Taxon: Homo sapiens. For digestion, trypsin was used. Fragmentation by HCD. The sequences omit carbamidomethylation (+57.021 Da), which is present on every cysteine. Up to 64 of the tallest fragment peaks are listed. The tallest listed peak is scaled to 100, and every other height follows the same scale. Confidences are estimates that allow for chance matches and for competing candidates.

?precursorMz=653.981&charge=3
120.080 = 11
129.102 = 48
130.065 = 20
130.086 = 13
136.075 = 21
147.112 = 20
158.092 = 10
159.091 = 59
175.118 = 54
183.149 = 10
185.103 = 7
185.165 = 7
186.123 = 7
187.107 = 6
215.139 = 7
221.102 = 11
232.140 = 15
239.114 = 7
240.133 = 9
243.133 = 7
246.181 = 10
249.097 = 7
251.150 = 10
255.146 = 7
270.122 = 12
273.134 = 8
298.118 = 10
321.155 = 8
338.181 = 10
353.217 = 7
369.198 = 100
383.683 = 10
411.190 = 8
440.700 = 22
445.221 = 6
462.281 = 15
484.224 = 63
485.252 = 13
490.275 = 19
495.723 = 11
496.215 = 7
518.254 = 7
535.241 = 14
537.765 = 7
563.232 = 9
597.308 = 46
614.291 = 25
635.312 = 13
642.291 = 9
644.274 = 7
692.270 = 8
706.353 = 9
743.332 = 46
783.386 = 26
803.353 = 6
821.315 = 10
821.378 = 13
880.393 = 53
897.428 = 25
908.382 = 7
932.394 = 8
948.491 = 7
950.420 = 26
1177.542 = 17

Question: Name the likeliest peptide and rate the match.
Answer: [Gln->pyro-Glu]-QKLHTDDELNWLDHGR
Confidence: secure

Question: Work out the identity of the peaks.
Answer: {"y1": 175.118, "y2": 232.140, "y3": 369.198, "y3++": 185.103, "y4": 484.224, "y5": 597.308, "y6": 783.386, "y7": 897.428, "b2": 240.133, "b3": 353.217, "b4": 490.275, "b6": 706.353, "b7": 821.378, "b7++": 411.190, "b8": 950.420, "b10": 1177.542, "y1-NH3": 158.092, "y6-NH3++": 383.683, "y7-NH3++": 440.700, "a4": 462.281, "internal-EL-CO": 215.139, "internal-HT-H2O": 221.102, "internal-HT": 239.114, "internal-EL": 243.133, "internal-LH": 251.150, "immonium W": 159.091}